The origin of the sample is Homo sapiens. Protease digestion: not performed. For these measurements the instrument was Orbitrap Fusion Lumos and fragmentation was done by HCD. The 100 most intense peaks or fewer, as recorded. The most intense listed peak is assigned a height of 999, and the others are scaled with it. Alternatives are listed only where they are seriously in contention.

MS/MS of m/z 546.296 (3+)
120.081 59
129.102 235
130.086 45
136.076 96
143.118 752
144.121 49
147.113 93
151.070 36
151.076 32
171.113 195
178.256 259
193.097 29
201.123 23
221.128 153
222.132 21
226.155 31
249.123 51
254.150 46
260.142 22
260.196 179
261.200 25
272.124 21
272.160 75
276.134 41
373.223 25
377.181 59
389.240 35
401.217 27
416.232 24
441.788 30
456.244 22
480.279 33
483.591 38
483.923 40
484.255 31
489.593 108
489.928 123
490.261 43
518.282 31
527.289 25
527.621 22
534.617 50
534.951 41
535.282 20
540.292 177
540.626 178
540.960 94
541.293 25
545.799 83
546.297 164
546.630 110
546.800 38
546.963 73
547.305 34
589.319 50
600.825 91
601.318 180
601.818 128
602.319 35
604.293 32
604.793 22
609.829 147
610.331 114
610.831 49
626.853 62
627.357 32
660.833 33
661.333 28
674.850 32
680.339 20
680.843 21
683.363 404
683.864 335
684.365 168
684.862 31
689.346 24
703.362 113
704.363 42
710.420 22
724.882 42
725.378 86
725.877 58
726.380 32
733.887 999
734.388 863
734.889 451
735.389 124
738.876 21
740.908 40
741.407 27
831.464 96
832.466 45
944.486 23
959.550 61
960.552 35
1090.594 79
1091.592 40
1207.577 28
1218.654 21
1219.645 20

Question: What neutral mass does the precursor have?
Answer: With 1.00728 as the proton mass, (m/z − 1.00728) × 3 = 1635.866 Da.

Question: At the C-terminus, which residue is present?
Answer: K = lysine.

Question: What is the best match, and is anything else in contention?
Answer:
1. GLTFQMKKNAEELK | almost certain, 99%

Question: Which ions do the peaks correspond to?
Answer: immonium F (120.081) | y1-H2O (129.102) | y1-NH3 (130.086) | a2 (143.118) | a2 isotope (144.121) | y1 (147.113) | b2 (171.113) | int. TF-CO (221.128) | int. TF-CO isotope (222.132) | int. TF (249.123) | b3-H2O (254.150) | int. MK (260.142) | y2 (260.196) | y2 isotope (261.200) | b3 (272.160) | int. FQ (276.134) | int. TFQ (377.181) | y3 (389.240) | b4-H2O (401.217) | y7++ (416.232) | y8++ (480.279) | y12+++ (489.593) | y12+++ isotope (489.928) | y12+++ 2nd isotope (490.261) | y4 (518.282) | y13+++ (527.289) | y13+++ isotope (527.621) | p-H2O+++ (540.292) | p-H2O+++ isotope (540.626) | p-H2O+++ 2nd isotope (540.960) | p-H2O+++ 3rd isotope (541.293) | p+++ (546.297) | p+++ isotope (546.630) | p+++ 2nd isotope (546.963) | y5 (589.319) | y10-H2O++ (600.825) | y10-NH3++ (601.318) | y10-NH3++ isotope (601.818) | y10-NH3++ 2nd isotope (602.319) | y10++ (609.829) | y10++ isotope (610.331) | y10++ 2nd isotope (610.831) | y11-NH3++ (674.850) | b12-H2O++ (680.339) | b12-H2O++ isotope (680.843) | y11++ (683.363) | y11++ isotope (683.864) | y11++ 2nd isotope (684.365) | y11++ 3rd isotope (684.862) | b12++ (689.346) | y6 (703.362) | y6 isotope (704.363) | y12-H2O++ (724.882) | y12-NH3++ (725.378) | y12-NH3++ isotope (725.877) | y12-NH3++ 2nd isotope (726.380) | y12++ (733.887) | y12++ isotope (734.388) | y12++ 2nd isotope (734.889) | y12++ 3rd isotope (735.389) | y7 (831.464) | y7 isotope (832.466) | y8 (959.550) | y8 isotope (960.552) | y9 (1090.594) | y9 isotope (1091.592) | y10 (1218.654)